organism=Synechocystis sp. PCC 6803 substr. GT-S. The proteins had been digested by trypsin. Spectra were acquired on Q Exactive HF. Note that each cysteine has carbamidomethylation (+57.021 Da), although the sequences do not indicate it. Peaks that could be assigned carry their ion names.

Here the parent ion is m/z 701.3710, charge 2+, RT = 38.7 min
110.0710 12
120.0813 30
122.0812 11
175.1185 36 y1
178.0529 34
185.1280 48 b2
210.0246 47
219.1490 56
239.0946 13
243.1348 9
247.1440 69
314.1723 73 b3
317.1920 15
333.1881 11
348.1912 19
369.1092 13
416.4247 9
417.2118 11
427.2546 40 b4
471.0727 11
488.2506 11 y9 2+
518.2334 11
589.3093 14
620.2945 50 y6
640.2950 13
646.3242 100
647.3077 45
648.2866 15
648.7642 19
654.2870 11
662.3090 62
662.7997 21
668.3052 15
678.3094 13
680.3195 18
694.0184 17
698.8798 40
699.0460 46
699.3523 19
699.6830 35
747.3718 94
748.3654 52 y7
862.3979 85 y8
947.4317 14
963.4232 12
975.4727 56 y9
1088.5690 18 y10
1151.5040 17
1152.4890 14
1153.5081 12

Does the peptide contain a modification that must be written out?
No, there is none to report.

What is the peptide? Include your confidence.
IAELINQGATTDR
Match probability: 99%

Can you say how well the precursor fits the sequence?
The theoretical value, m/z 701.3703, yields a relative error of +1.1 ppm.

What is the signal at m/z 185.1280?
You are looking at b2 at m/z 185.1280, which corresponds to the first 2 residues (IA), charge 1+.